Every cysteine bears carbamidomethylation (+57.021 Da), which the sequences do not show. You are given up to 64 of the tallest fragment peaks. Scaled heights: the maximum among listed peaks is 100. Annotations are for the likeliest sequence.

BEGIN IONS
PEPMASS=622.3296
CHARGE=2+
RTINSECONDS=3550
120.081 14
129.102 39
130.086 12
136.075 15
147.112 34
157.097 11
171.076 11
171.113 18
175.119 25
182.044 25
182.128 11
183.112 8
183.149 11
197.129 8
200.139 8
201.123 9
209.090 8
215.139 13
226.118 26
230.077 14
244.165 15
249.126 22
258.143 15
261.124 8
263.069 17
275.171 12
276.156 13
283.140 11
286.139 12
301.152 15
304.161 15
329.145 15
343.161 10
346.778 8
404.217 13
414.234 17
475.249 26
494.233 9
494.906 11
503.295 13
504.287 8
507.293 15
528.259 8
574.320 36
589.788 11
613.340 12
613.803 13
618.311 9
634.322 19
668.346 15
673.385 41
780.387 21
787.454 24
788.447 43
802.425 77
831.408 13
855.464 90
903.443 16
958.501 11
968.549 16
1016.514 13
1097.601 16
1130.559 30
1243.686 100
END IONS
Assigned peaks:
y1 147.112
y3 275.171
y4 404.217
y5 475.249
y6 574.320
y7 673.385
y8 802.425
y12 1130.559
b2 171.113
b3 286.139
b4 343.161
y1-H2O 129.102
y1-NH3 130.086
y2-H2O 200.139
y2-NH3 201.123
a3 258.143
internal GDG 230.077
internal GDGV 329.145
Potential peptides: {"LGDGVEVVAEGAK": 0.99}
Mods: none
Elemental formula: C53H90N14O20
Calculated mass: 1242.6456 Da
Precursor mass error: -0.8 ppm
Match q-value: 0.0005
From protein: Lipocalin/cytosolic fatty-acid binding domain-containing protein (g.17698, A0A1B6GWE0)
Location: 220-232
Residues whose order the peaks leave open: G11-A12

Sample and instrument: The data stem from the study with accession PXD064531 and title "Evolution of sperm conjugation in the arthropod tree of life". Sample conditions: organism: Cuerna striata; material: spermatostyles (pooled from several males); extract: SDS-PAGE gel slice, in-gel tryptic digest; fraction: gel slice 3. Protein cleavage by trypsin. Measured on Orbitrap Fusion Lumos.